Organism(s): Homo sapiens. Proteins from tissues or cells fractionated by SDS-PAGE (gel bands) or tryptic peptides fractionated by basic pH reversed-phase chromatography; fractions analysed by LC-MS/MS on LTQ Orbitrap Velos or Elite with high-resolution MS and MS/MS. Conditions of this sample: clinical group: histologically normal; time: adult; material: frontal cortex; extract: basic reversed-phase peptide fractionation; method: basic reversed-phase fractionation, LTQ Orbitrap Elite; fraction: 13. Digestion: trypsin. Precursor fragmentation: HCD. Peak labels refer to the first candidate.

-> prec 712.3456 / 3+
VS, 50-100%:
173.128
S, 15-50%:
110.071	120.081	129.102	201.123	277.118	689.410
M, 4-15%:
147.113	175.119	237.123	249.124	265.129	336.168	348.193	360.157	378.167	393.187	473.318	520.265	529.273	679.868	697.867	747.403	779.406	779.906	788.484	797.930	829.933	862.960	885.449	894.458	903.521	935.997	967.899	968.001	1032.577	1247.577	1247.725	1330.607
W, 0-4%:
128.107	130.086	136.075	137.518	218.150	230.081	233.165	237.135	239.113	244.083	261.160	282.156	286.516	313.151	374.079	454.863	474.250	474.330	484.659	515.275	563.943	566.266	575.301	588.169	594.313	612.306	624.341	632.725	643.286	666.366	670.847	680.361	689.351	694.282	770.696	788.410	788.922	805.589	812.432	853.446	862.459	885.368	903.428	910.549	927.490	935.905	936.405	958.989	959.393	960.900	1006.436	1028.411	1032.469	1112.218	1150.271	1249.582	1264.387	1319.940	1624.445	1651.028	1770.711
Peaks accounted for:
y1 +R: 175.119
y4 +GLK: 473.318
y11 2+: 624.341
b2 +SI: 201.123
b3 +F: 348.193
y12-NH3 2+: 689.351
a2: 173.128
int FET-H2O: 360.157
int FET: 378.167
imm. F: 120.081
imm. Y: 136.075
Potential peptides:
1) SIFETYM[+15.9949]SKEDVSEGLKR (0.85)
2) anything else (0.15)
Modified residues: oxidation on M7; Formula: C92H147N23O33S; Mass error: -4.8 ppm; Protein match: DIS3-like exonuclease 2 (DIS3L2, Q8IYB7); Position in protein: 48-65; Neutral mass: 2134.015 Da; Order taken from the database: S1-I2, E4-M7, S8-E14, G15-K17